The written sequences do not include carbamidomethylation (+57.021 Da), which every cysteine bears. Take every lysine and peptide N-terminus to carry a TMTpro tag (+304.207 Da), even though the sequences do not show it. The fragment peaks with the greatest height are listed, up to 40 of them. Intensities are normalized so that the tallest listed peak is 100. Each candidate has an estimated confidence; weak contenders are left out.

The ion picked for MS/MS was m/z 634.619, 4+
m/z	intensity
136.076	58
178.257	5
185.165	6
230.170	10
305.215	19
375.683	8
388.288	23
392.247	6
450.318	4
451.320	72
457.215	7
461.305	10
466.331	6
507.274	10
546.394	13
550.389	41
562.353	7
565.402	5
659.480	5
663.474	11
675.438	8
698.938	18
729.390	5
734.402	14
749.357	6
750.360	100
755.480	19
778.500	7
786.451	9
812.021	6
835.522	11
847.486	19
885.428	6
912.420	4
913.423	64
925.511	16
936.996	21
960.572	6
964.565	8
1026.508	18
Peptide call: SDQDYILKEGDLVK
Posterior probability: 0.99
Alternatives: none
Modified residues: only the fixed ones | Chemical formula: C95[13C]21H190N20[15N]6O35 | Calculated monoisotopic mass: 2534.4414 Da | Share of listed intensity explained: 80% | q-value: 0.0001 | Organism: Mus musculus | Observed mass: 2534.447 Da | Stretches of unproven order: Q3-D4
What each peak is:
451.320	y1
550.389	y2
663.474	y3
778.500	y4
835.522	y5
964.565	y6
698.938	y7++
755.480	y8++
812.021	y9++
392.247	b1
507.274	b2
750.360	b4
913.423	b5
1026.508	b6
786.451	b8++
936.996	b11++
885.428	a5
546.394	internal LK
562.353	internal KE
659.480	internal ILK
675.438	internal LKE
734.402	internal KEGD
136.076	Y immonium
305.215	cleaved tag

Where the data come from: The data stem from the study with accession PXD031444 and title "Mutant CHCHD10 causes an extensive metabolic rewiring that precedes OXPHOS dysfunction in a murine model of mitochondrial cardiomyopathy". The biological source of the sample is Mus musculus. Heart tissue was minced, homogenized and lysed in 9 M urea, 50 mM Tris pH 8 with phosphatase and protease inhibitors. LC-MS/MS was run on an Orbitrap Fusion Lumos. Experimental condition: material: heart. Proteins were proteolysed with trypsin. Acquisition: HCD on Orbitrap Fusion Lumos.